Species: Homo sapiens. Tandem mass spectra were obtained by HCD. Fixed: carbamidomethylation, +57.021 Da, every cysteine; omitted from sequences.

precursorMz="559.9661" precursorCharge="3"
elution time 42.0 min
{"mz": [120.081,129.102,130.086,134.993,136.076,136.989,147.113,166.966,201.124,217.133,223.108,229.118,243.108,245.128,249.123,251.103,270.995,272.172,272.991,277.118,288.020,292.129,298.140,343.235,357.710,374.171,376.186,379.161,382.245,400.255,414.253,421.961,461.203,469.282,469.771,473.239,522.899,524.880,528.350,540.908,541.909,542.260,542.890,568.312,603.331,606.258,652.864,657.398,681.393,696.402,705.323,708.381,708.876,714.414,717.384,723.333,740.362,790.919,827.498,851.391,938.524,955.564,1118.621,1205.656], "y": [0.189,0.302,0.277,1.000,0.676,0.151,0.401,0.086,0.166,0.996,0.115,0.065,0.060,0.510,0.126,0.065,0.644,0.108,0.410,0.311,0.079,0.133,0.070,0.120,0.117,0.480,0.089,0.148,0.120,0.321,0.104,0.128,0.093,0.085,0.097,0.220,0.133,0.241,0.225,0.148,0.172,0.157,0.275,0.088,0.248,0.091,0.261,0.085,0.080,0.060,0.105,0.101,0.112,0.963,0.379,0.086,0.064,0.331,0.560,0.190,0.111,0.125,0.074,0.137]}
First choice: PFEVSYQIGEKGPVK 99%
Calculated monoisotopic mass: 1676.8774 Da; Mass error: -0.5 ppm; Intensity explained: 72%; Backbone bonds with an ion: 13 of 14; Protein: Protein Tob1 (TOB1, P50616); Taxon: Homo sapiens; Precursor neutral mass: 1676.876 Da; Stretches of unproven order: P13-V14
Ions assigned: 147.11 y1 +K, 343.24 y3 +PV, 400.26 y4 +G, 528.35 y5 +K, 657.40 y6 +E, 714.41 y7 +G, 357.71 y7++, 827.50 y8 +I, 414.25 y8++, 955.56 y9 +Q, 1118.62 y10 +Y, 1205.66 y11 +S, 603.33 y11++, 652.86 y12++ +V, 717.38 y13++ +E, 790.92 y14++ +F, 245.13 b2 +PF, 374.17 b3 +E, 473.24 b4 +V, 723.33 b6 +SY, 851.39 b7 +Q, 129.10 y1-H2O, 130.09 y1-NH3, 382.25 y4-H2O, 696.40 y7-H2O, 938.52 y9-NH3, 469.28 y9-H2O++, 469.77 y9-NH3++, 708.38 y13-H2O++, 708.88 y13-NH3++, 542.26 b5-H2O, 705.32 b6-H2O, 217.13 a2, 201.12 EV-CO internal, 223.11 SY-CO internal, 229.12 EV internal, 249.12 FE-CO internal, 251.10 SY internal, 277.12 FE internal, 292.13 YQ internal, 376.19 FEV internal, 379.16 SYQ internal, 120.08 imm F, 136.08 imm Y